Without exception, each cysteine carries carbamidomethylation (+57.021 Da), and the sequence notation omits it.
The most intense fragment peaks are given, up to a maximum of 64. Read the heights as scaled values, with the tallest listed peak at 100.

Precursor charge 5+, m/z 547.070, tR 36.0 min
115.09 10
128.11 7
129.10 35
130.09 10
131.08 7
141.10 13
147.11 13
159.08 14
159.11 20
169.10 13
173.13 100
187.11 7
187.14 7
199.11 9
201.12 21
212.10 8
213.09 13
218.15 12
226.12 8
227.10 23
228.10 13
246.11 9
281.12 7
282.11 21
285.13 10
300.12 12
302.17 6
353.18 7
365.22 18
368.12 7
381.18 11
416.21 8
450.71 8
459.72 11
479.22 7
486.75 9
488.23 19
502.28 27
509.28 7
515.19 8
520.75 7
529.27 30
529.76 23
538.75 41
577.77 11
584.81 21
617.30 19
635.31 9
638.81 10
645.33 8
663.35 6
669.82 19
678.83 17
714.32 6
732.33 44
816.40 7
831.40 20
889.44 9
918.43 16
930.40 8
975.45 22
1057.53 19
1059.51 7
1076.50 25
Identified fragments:
| m/z | ion |
|---|---|
| 147.11 | y1 +K |
| 218.15 | y2 +A |
| 365.22 | y3 +F |
| 502.28 | y4 +H |
| 617.30 | y5 +D |
| 732.33 | y6 +D |
| 831.40 | y7 +V |
| 416.21 | y7^2 |
| 918.43 | y8 +S |
| 459.72 | y8^2 |
| 975.45 | y9 +G |
| 488.23 | y9^2 |
| 1076.50 | y10 +T |
| 538.75 | y10^2 |
| 638.81 | y12^2 +SI |
| 663.35 | b5 |
| 889.44 | b7 +PE |
| 1057.53 | b9 +PA |
| 529.27 | b9^2 |
| 353.18 | b9^3 |
| 635.31 | b11^2 +PN(deam) |
| 678.83 | b12^2 +S |
| 129.10 | y1-18 |
| 130.09 | y1-17 |
| 201.12 | y2-17 |
| 714.32 | y6-18 |
| 450.71 | y8-18^2 |
| 479.22 | y9-18^2 |
| 226.12 | b2-17 |
| 645.33 | b5-18 |
| 520.75 | b9-17^2 |
| 669.82 | b12-18^2 |
| 131.08 | int TG-28 |
| 141.10 | int PA-28 |
| 159.08 | int TG |
| 159.11 | int SV-28 |
| 169.10 | int PA |
| 187.11 | int SV |
| 199.11 | int EP-28 |
| 213.09 | int PN(deam) |
| 227.10 | int EP |
| 228.10 | int TGS-18 |
| 246.11 | int TGS |
| 282.11 | int PN(deam)S-18 |
| 285.13 | int HF |
| 300.12 | int PN(deam)S |
| 302.17 | int SIT |
| 368.12 | int DDH |
| 381.18 | int PAPN(deam) |
| 515.19 | int DDHF |
Proposed peptide: KNYKEPEPAPN(deam)SVSITGSVDDHFAK (almost certain, 99%)
Modifications: deamidation on N11 | Chemical formula: C120H183N31O42 | Calculated monoisotopic mass: 2730.3137 Da | Explained intensity: 76% | Protein's organism: Homo sapiens | Neutral mass: 2730.314 Da | Order not shown by the fragments: K1-E5, P6-E7, P8-A9, P10-N11, S14-I15

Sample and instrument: Sample source (organism): Homo sapiens. The method of fragmentation was HCD.